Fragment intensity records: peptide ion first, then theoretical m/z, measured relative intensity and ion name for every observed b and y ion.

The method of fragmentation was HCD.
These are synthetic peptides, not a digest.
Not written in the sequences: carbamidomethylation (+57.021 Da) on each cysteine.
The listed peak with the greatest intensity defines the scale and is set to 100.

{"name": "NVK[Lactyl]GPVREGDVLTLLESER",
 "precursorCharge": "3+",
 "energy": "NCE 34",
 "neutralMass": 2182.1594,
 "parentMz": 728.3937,
 "peaks": [[175.119,24,"y1"],[214.119,15,"b2"],[304.162,2,"y2"],[317.164,1,"y5++"],[391.194,15,"y3"],[414.235,18,"b3"],[471.256,2,"b4"],[520.236,20,"y4"],[562.788,6,"b10++"],[612.323,1,"b11++"],[633.320,37,"y5"],[668.865,1,"b12++"],[746.404,24,"y6"],[758.902,4,"y13++"],[847.452,45,"y7"],[856.963,19,"y15++"],[885.473,92,"y16++"],[960.536,16,"y8"],[985.531,100,"y17++"],[1009.543,1,"b9"],[1035.066,2,"y18++"],[1059.604,16,"y9"],[1124.569,17,"b10"],[1174.631,2,"y10"],[1223.638,9,"b11"],[1231.653,4,"y11"],[1336.722,3,"b12"],[1360.695,5,"y12"],[1437.770,2,"b13"]]}

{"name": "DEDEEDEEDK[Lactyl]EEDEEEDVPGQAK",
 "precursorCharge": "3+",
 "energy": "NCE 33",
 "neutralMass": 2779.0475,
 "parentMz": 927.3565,
 "peaks": [[147.113,6,"y1"],[218.150,12,"y2"],[245.077,47,"b2"],[360.104,30,"b3"],[489.146,9,"b4"],[500.283,100,"y5"],[599.351,15,"y6"],[843.421,12,"y8"]]}

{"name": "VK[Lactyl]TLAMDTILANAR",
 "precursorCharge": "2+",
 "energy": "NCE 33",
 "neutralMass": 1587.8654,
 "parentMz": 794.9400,
 "peaks": [[175.119,23,"y1"],[246.156,3,"y2"],[300.192,41,"b2"],[360.199,5,"y3"],[401.239,29,"b3"],[431.236,9,"y4"],[514.324,2,"b4"],[544.320,11,"y5"],[657.404,7,"y6"],[758.452,30,"y7"],[873.479,32,"y8"],[1004.519,52,"y9"],[1075.556,62,"y10"],[1188.641,46,"y11"],[1289.688,100,"y12"]]}

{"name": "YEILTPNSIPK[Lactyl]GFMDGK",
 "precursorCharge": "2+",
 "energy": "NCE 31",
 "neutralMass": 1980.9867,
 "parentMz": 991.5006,
 "peaks": [[147.113,3,"y1"],[204.134,12,"y2"],[293.113,100,"b2"],[319.161,5,"y3"],[406.197,42,"b3"],[450.202,7,"y4"],[476.234,3,"y8++"],[519.281,6,"b4"],[576.292,2,"y10++"],[597.270,1,"y5"],[620.329,6,"b5"],[633.313,6,"y11++"],[654.292,19,"y6"],[681.840,1,"y12++"],[693.369,1,"b12++"],[732.364,1,"y13++"],[831.425,1,"b7"],[854.408,2,"y7"],[918.448,2,"b16++"],[918.457,2,"b8"],[951.460,99,"y8"],[1031.541,1,"b9"],[1064.544,5,"y9"],[1151.577,2,"y10"],[1265.620,2,"y11"],[1362.672,34,"y12"],[1385.731,1,"b12"],[1463.720,5,"y13"],[1576.804,2,"y14"],[1689.888,1,"y15"]]}

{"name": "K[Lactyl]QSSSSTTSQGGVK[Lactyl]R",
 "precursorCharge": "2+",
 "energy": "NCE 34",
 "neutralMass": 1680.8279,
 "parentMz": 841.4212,
 "peaks": [[175.119,11,"y1"],[329.182,44,"b2"],[375.235,9,"y2"],[416.214,18,"b3"],[440.206,2,"b8++"],[474.303,2,"y3"],[503.246,3,"b4"],[531.325,6,"y4"],[588.346,20,"y5"],[716.405,10,"y6"],[803.437,23,"y7"],[904.485,21,"y8"],[1005.532,20,"y9"],[1092.564,28,"y10"],[1179.596,26,"y11"],[1266.628,27,"y12"],[1353.661,100,"y13"],[1481.719,7,"y14"]]}

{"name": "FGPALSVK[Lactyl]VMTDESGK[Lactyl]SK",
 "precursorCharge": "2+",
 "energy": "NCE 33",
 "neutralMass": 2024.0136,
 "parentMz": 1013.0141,
 "peaks": [[147.113,40,"y1"],[302.150,21,"b3"],[707.357,27,"y6"],[822.384,29,"y7"],[923.432,35,"y8"],[1054.472,47,"y9"],[1153.541,45,"y10"],[1353.657,100,"y11"],[1539.757,55,"y13"],[1652.841,27,"y14"]]}

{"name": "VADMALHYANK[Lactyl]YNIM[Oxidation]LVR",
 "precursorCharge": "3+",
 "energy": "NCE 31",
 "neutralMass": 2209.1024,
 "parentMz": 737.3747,
 "peaks": [[171.113,26,"b2"],[175.119,28,"y1"],[274.187,6,"y2"],[286.140,14,"b3"],[387.271,3,"y3"],[488.217,6,"b5"],[534.307,13,"y4"],[601.301,1,"b6"],[643.814,8,"b11++"],[647.391,3,"y5"],[736.882,20,"y11++"],[738.360,100,"b7"],[761.434,10,"y6"],[782.367,2,"b13++"],[805.411,5,"y12++"],[861.953,2,"y13++"],[897.472,4,"y14++"],[901.424,2,"b8"],[924.497,6,"y7"],[962.992,1,"y15++"],[968.968,2,"b16++"],[972.461,2,"b9"],[1018.503,2,"b17++"],[1020.506,1,"y16++"],[1056.024,15,"y17++"],[1086.504,3,"b10"],[1124.613,1,"y8"],[1238.656,1,"y9"],[1286.620,2,"b11"],[1309.693,3,"y10"],[1449.683,2,"b12"],[1472.757,1,"y11"],[1609.816,1,"y12"]]}

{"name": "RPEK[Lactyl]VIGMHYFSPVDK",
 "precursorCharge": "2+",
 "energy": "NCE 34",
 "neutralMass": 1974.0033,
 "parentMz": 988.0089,
 "peaks": [[147.113,23,"y1"],[254.161,11,"b2"],[262.140,40,"y2"],[383.204,13,"b3"],[458.261,100,"y4"],[545.293,44,"y5"],[560.800,90,"b9++"],[642.332,33,"b10++"],[692.361,14,"y6"],[715.866,21,"b11++"],[759.382,53,"b12++"],[795.472,15,"b6"],[852.494,17,"b7"],[855.425,14,"y7"],[914.956,12,"b15++"],[983.534,76,"b8"],[1120.593,50,"b9"],[1283.656,26,"b10"],[1430.725,16,"b11"],[1517.757,25,"b12"]]}

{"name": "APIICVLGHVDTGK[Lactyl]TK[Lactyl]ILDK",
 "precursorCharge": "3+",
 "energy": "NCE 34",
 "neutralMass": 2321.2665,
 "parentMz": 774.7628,
 "peaks": [[147.113,54,"y1"],[169.097,100,"b2"],[262.140,33,"y2"],[282.181,77,"b3"],[375.224,41,"y3"],[395.265,25,"b4"],[488.308,29,"y4"],[574.332,4,"y9++"],[688.424,15,"y5"],[749.909,22,"y12++"],[778.420,22,"y13++"],[789.472,30,"y6"],[834.962,20,"y14++"],[884.496,20,"y15++"],[989.588,9,"y7"],[1046.609,25,"y8"],[1147.657,42,"y9"],[1262.684,67,"y10"],[1361.752,46,"y11"],[1498.811,7,"y12"],[1555.833,24,"y13"],[1668.917,12,"y14"]]}

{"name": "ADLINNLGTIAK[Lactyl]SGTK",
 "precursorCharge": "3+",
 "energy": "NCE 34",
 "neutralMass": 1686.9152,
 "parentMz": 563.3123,
 "peaks": [[147.113,23,"y1"],[187.071,15,"b2"],[248.160,4,"y2"],[300.155,31,"b3"],[305.182,10,"y3"],[392.214,33,"y4"],[413.239,8,"b4"],[527.282,7,"b5"],[592.330,46,"y5"],[641.325,16,"b6"],[663.367,100,"y6"],[754.409,9,"b7"],[776.451,36,"y7"],[877.499,12,"y8"],[934.520,53,"y9"],[1047.604,7,"y10"]]}

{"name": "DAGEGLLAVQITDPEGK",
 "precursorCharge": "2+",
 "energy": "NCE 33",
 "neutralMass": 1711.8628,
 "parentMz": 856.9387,
 "peaks": [[147.113,8,"y1"],[187.071,24,"b2"],[204.134,26,"y2"],[244.093,30,"b3"],[333.177,4,"y3"],[373.135,4,"b4"],[430.157,12,"b5"],[430.230,100,"y4"],[543.241,15,"b6"],[545.257,18,"y5"],[646.304,30,"y6"],[656.325,8,"b7"],[727.362,10,"b8"],[759.388,17,"y7"],[826.430,3,"b9"],[887.447,19,"y8"],[986.515,36,"y9"],[1057.552,44,"y10"],[1170.636,33,"y11"],[1283.721,4,"y12"],[1340.742,15,"y13"]]}

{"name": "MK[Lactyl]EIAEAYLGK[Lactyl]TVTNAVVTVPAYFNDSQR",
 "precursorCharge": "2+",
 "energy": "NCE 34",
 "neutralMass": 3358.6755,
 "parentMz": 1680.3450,
 "peaks": [[175.119,7,"y1"],[332.164,9,"b2"],[390.210,20,"y3"],[461.206,16,"b3"],[574.291,5,"b4"],[645.328,3,"b5"],[766.348,8,"y6"],[774.370,4,"b6"],[845.407,5,"b7"],[929.411,3,"y7"],[1008.471,7,"b8"],[1097.501,100,"y9"],[1196.569,9,"y10"],[1297.617,22,"y11"],[1396.686,13,"y12"],[1495.754,3,"y13"],[1781.882,5,"y16"]]}